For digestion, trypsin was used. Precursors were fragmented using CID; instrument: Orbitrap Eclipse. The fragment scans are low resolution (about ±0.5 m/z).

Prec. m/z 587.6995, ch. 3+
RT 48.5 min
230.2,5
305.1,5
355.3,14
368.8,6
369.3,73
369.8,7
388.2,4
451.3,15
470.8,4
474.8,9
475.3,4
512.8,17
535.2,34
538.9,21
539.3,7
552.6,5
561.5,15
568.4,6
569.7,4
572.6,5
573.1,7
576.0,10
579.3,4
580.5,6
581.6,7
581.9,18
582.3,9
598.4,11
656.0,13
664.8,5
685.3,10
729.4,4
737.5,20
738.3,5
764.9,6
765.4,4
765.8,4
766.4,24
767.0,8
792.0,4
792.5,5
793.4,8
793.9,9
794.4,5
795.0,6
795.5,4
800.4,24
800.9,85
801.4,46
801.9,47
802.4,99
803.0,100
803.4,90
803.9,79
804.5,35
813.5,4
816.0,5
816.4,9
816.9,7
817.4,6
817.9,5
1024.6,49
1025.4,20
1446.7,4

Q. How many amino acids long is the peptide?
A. 7 residues in total.

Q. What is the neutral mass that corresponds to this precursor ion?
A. Neutral mass = 3 × (m/z − 1.00728) = 1760.077 Da.

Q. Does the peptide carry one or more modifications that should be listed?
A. Yes, record a TMTpro tag on the N-terminus, a TMTpro tag on K1 and a TMTpro tag on K7.

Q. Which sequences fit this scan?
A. (+304.21)-K(+304.21)PNQSFK(+304.21) [very high]

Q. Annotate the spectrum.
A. 369.3 [b1^2] | 1024.6 [y6] | 538.9 [b4^2] | 737.5 [b1] | 1025.4 [y6 isotope] | 581.9 [precursor-H2O^3] | 512.8 [y6^2] | 451.3 [y1] | 656.0 [b6^2] | 598.4 [y2] | 685.3 [y3] | 582.3 [b5^2] | 474.8 [b3^2] | 738.3 [b1 isotope] | 813.5 [y4]

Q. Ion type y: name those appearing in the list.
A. y1, y2, y3, y4 and y6.

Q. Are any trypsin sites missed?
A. No missed sites.